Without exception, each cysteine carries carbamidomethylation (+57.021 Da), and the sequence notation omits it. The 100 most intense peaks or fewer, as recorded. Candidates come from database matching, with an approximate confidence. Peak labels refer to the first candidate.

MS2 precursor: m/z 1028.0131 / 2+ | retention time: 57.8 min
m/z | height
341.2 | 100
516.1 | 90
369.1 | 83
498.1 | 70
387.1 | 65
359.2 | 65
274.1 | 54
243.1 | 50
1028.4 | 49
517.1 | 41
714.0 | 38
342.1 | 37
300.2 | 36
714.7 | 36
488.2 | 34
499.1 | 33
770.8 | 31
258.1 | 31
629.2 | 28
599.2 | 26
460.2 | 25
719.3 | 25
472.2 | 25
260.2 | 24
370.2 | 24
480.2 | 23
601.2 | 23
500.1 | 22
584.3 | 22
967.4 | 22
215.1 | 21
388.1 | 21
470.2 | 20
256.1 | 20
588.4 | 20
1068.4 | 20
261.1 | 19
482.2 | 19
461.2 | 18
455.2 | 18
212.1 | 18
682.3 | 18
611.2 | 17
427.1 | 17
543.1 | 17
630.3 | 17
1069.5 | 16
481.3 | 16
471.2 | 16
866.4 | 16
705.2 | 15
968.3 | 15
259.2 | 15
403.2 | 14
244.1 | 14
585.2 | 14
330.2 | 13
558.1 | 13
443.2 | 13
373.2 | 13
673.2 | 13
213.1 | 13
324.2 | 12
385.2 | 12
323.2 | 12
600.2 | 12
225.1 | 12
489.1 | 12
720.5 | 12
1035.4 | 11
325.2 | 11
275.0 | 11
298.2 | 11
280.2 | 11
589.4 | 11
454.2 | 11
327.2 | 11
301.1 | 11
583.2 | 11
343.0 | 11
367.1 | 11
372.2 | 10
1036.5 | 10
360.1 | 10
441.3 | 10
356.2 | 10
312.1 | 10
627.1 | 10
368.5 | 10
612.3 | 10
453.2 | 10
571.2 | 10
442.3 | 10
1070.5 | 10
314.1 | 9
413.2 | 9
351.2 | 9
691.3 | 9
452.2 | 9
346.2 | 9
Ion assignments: 516.1 = b5 | 369.1 = b4-H2O | 498.1 = b5-H2O | 387.1 = b4 | 274.1 = b3 | 243.1 = y2-NH3 | 517.1 = b5 M+1 | 714.0 = y12²⁺ | 488.2 = a5 | 629.2 = b6 | 460.2 = y4 | 719.3 = y6 | 260.2 = y2 | 370.2 = b4-H2O M+1 | 601.2 = a6 | 967.4 = y8 | 388.1 = b4 M+1 | 588.4 = y5 | 611.2 = b6-H2O | 866.4 = y7 | 968.3 = y8 M+1 | 443.2 = y4-NH3 | 373.2 = y3 | 720.5 = y6 M+1 | 571.2 = y5-NH3
Match: ESGLEIPNM[Oxidation]TTFMQSLIK
Probability correct: 0.99
Formula: C89H147N21O30S2 | Monoisotopic mass: 2054.0064 Da | Precursor mass error: +2.5 ppm | Matched intensity: 38% | Bonds covered: 11 of 17 | Protein match: Repressor Rok (rok, O34857) | Species: Bacillus subtilis | Precursor neutral mass: 2054.012 Da

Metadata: The sample under study is from Bacillus subtilis subsp. subtilis NCIB 3610 = ATCC 6051 = DSM 10. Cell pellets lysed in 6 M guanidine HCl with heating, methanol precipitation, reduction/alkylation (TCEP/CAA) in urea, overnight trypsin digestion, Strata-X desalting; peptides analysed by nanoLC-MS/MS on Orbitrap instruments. Sample conditions: strain: NCIB 3610; material: pellicle biofilm cells; time: 32 h. The digesting enzyme was trypsin. For these spectra the fragmentation method was HCD. Fragments were measured at unit resolution, so match them within 0.5 m/z.